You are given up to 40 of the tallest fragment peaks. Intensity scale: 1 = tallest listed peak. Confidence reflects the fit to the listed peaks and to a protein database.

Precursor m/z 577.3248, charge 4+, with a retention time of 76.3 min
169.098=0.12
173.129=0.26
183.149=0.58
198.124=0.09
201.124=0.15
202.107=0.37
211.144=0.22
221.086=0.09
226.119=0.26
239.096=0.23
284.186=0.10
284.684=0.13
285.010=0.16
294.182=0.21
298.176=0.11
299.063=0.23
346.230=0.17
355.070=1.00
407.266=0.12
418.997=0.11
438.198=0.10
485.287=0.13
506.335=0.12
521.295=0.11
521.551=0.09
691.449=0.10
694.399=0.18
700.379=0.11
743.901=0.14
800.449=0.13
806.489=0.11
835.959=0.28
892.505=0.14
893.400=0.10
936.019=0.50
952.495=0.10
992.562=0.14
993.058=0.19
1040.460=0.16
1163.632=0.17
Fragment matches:
ion	m/z
y2 +FK	294.182
y3 +I	407.266
y4 +V	506.335
y6 +GK	691.449
y6(2+)	346.230
y10	1163.632
y12(2+) +HV	700.379
y13(2+) +S	743.901
y14(2+) +L	800.449
y15(2+) +A	835.959
y16(2+) +L	892.505
y17(2+) +S	936.019
y18(2+) +L	992.562
y19(3+) +P	694.399
b3 +GPA	226.119
a3	198.124
internal PLS	298.176
y18(2+) M+1	993.058
ID: GPAPLSLALSHVEEVDGKVIFK
Conf.: near certain
Modifications: none
Elemental formula: C106H172N26O31
Matched intensity: 40%
Bond coverage: 13 of 21
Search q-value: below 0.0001
Source protein: plastoquinol--plastocyanin reductase (PETC, D7FL45)
Residues: 188-209
Organism: Ectocarpus siliculosus
Observed mass: 2305.270 Da

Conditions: The specimen is from Ectocarpus siliculosus. Experimental condition: strain: Ec32; material: histones from isolated nuclei; extract: acid-extracted histones, SDS-PAGE gel band, protease digest. Protein cleavage by trypsin. These are HCD spectra acquired on Q Exactive HF-X.